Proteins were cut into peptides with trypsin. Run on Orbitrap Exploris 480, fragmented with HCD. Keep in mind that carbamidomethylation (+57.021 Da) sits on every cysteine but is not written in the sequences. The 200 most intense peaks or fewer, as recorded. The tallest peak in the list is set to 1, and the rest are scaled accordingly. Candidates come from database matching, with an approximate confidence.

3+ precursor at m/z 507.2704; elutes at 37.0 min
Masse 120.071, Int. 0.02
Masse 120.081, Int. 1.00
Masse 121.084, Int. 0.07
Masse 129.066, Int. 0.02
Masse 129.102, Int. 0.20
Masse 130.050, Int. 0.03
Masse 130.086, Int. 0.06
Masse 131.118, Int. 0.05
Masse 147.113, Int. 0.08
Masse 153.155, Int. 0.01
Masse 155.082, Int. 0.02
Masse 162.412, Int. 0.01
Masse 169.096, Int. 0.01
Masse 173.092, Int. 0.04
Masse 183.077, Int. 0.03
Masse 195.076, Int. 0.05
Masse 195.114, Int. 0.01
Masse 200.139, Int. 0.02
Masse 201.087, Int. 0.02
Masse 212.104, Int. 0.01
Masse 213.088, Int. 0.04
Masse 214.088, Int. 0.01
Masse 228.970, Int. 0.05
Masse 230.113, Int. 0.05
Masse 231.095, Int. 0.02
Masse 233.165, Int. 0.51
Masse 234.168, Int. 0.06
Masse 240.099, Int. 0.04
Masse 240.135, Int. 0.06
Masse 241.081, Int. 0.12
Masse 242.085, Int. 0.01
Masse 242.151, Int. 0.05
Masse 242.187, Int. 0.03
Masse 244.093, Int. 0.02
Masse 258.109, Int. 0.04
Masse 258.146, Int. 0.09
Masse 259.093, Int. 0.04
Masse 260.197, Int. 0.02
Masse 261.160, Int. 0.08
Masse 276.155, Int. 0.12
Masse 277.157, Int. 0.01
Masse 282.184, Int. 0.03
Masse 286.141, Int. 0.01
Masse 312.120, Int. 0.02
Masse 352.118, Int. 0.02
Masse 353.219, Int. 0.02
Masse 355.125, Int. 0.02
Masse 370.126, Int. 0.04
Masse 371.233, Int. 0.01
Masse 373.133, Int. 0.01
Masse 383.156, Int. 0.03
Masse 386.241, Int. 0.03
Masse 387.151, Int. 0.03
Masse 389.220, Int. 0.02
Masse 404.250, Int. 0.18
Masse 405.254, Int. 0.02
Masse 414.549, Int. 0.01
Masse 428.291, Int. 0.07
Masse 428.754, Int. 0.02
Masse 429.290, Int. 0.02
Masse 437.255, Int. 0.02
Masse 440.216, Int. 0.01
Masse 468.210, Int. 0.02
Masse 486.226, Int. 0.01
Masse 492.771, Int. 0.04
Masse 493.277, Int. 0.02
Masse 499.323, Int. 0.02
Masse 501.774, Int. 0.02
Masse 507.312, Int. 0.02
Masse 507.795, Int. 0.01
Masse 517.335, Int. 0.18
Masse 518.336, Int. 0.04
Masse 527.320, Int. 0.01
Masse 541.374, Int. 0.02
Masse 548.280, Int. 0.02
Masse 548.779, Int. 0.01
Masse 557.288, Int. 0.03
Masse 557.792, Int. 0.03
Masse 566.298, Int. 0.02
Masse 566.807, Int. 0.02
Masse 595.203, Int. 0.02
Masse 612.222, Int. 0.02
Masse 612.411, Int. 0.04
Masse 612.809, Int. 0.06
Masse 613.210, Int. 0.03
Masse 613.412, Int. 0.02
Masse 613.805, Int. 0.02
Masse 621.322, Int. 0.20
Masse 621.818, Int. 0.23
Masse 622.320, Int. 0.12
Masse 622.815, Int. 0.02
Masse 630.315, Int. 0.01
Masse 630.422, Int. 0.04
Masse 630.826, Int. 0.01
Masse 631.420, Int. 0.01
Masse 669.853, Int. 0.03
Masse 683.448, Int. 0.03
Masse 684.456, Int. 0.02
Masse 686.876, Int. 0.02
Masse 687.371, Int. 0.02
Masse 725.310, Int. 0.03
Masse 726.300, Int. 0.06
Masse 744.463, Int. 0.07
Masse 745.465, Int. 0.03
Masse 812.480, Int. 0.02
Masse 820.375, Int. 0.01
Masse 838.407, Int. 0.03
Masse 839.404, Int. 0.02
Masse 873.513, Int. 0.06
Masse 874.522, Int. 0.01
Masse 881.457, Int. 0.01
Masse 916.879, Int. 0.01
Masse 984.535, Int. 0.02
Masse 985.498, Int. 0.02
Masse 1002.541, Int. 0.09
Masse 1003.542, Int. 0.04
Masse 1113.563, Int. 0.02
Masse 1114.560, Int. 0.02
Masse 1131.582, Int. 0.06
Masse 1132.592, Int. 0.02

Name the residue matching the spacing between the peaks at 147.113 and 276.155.
A gap of 129.042 fits glutamate (E), residue mass 129.043.

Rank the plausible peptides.
FLQEEENIIKEK
Conf.: confident, 99%

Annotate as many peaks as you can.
{"147.11": "y1", "276.16": "y2", "404.25": "y3", "517.34": "y4", "630.42": "y5", "744.46": "y6", "873.51": "y7", "437.26": "y7++", "1002.54": "y8", "501.77": "y8++", "1131.58": "y9", "566.30": "y9++", "630.32": "y10++", "686.88": "y11++", "261.16": "b2", "389.22": "b3", "129.10": "y1-H2O", "130.09": "y1-NH3", "258.15": "y2-H2O", "386.24": "y3-H2O", "499.32": "y4-H2O", "612.41": "y5-H2O", "984.54": "y8-H2O", "492.77": "y8-H2O++", "1113.56": "y9-H2O", "1114.56": "y9-NH3", "557.29": "y9-H2O++", "621.32": "y10-H2O++", "621.82": "y10-NH3++", "233.17": "a2", "230.11": "internal QE-CO", "240.10": "internal QE-H2O", "241.08": "internal EE-H2O", "242.15": "internal LQ", "242.19": "internal IK", "244.09": "internal EN", "258.11": "internal QE", "259.09": "internal EE", "355.13": "internal EEN-H2O", "373.13": "internal EEN", "387.15": "internal QEE", "120.08": "imm F", "121.08": "imm F 13C", "234.17": "a2 13C", "242.09": "internal EE-H2O 13C", "277.16": "y2 13C", "405.25": "y3 13C", "493.28": "y8-H2O++ 13C", "518.34": "y4 13C", "557.79": "y9-H2O++ 13C", "613.41": "y5-H2O 13C", "622.32": "y10-NH3++ 13C", "631.42": "y5 13C", "687.37": "y11++ 13C", "745.47": "y6 13C", "874.52": "y7 13C", "1003.54": "y8 13C", "1132.59": "y9 13C"}

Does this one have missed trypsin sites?
1, C-terminal to K10.

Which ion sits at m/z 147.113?
m/z 147.113 is due to y1, that is, the last residue (K), charge 1+.

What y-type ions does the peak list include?
y1, y2, y3, y4, y5, y6, y7, y8, y9, y10 and y11.